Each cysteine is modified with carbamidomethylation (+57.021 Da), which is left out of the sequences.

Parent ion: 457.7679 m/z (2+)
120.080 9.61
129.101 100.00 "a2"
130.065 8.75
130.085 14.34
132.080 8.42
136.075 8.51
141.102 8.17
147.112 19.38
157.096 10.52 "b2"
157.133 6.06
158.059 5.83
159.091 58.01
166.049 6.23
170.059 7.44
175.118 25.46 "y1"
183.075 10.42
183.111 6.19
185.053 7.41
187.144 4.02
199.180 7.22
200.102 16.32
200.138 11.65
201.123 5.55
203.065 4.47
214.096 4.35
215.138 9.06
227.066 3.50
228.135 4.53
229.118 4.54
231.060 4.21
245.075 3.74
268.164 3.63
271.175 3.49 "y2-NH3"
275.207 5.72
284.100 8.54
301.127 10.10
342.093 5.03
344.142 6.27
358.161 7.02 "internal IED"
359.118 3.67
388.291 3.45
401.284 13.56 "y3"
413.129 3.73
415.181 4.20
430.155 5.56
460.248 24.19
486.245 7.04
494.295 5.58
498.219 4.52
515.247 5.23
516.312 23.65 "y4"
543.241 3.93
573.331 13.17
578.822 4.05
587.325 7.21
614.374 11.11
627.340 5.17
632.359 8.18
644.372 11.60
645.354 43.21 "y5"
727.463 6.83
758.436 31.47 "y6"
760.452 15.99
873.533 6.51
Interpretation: GVIEDLIR, firm
Mods: none; Formula: C40H71N11O13; Calculated mass: 913.5233 Da; Error: -2.2 ppm; Share of listed intensity explained: 36%; Cleavages seen: 5 of 7; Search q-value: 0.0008; Residues the ladder does not order: G1-V2

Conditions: The sample was digested using trypsin. Fragmentation: HCD; instrument: Orbitrap Exploris 480.